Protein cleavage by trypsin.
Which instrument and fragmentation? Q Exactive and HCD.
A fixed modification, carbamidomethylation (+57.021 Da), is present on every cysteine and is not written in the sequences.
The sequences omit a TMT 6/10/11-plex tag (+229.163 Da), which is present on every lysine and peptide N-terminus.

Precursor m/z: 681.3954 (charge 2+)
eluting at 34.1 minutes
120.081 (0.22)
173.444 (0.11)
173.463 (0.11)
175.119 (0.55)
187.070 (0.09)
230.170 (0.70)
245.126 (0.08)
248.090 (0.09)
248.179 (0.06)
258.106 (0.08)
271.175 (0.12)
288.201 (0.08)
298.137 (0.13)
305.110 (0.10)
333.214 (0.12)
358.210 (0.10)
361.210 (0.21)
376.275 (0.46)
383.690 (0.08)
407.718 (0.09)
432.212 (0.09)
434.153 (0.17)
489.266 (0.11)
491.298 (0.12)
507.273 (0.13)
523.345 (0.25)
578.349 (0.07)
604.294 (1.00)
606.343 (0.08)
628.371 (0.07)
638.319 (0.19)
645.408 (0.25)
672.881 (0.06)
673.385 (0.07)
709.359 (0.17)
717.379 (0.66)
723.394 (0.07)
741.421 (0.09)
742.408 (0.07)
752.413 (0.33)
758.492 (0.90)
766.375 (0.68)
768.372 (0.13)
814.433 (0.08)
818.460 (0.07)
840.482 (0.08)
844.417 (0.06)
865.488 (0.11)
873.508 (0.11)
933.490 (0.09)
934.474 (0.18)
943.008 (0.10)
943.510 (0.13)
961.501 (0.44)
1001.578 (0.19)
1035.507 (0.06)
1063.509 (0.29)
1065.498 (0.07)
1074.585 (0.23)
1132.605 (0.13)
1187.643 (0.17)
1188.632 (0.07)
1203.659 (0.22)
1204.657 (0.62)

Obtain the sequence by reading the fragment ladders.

Precursor: m/z 681.3954; charge: 2+; neutral mass: 1360.776 Da.

y series read C-terminus first; origin at water plus a proton (19.018):
y1 175.119: +156.101 = R
y2 288.201: +113.082 = L/I
y? 645.408: +357.207 = a gap that this step does not resolve
y? 758.492: +113.084 = L/I
y? 1001.578: +243.086 = a gap, perhaps D + Q, or E + N, or G + W
How far from the last y ion to MH+? 360.21 = M with the terminal +229.16

b ions, from the N-terminus, starting at a proton (1.007):
b1 361.210: +360.203 = M with the terminal +229.16
b2 489.266: +128.056 = Q
b3 604.294: +115.028 = D
b4 717.379: +113.085 = L/I
b5 814.433: +97.054 = P
b6 961.501: +147.068 = F
b7 1074.585: +113.084 = L/I
From the end of the b ladder to the whole peptide (MH+, less water): 269.19 = a gap, perhaps L/I + R

Peptide match MQDLPFLLR; calc. mass 1360.774 Da. These steps cannot tell L from I.

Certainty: 99%
Peak identities: 604.29: b(3), 758.49: y(6), 230.17: tag ion, 717.38: b(4), 175.12: y(1), 961.50: b(6), 645.41: y(5), 1074.59: b(7), 120.08: immonium F, 361.21: b(1), 1001.58: y(8), 271.18: y(2)-NH3, 333.21: a(1), 489.27: b(2), 358.21: int. LPF, 814.43: b(5), 245.13: int. PF, 288.20: y(2), 673.39: parent-NH3^2+i, 672.88: parent-NH3^2